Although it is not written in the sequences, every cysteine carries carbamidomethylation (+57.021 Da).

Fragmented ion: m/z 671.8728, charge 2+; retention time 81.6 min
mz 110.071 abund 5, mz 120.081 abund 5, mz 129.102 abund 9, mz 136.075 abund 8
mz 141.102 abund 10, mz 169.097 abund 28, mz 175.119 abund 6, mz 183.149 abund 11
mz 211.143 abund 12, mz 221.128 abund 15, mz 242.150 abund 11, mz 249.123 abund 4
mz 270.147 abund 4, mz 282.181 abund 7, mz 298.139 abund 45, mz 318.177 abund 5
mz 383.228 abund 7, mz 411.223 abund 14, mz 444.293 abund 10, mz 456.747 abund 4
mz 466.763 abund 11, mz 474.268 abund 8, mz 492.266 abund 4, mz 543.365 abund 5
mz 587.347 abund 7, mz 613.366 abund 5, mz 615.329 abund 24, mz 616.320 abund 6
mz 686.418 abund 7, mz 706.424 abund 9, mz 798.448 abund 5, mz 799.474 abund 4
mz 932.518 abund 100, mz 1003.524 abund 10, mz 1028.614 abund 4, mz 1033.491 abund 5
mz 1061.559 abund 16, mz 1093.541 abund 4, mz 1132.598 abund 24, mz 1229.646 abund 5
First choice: IPAEPEYVGIVR
ID confidence: almost certain, 99%
Other possibilities: -
PTMs: none; Calculated monoisotopic mass: 1341.7293 Da; Mass error: +1.3 ppm; Intensity explained: 73%; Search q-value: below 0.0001; Protein match: Serine-protein kinase RsbW (rsbW, A0ABN3ZH76); Residues: 12-23; Order not shown by the fragments: P5-E6, G9-V11
Annotated peaks: 136.075: immonium Y, 141.102: int PA-CO, 169.097: int PA, 175.119: y1, 183.149: a2, 211.143: b2, 282.181: b3, 298.139: int PAE, 383.228: a4, 411.223: b4, 444.293: y4, 466.763: y8++, 543.365: y5, 615.329: y11++, 706.424: y6, 932.518: y8, 1061.559: y9, 1132.598: y10, 1229.646: y11

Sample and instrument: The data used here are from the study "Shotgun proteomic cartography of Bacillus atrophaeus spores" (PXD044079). Sampled organism(s): Bacillus atrophaeus ATCC 9372. The sample: strain: ATCC 9372; material: spores; extract: SDS-PAGE single band, trypsin digest. Protease: trypsin. Acquisition was done on Q Exactive HF.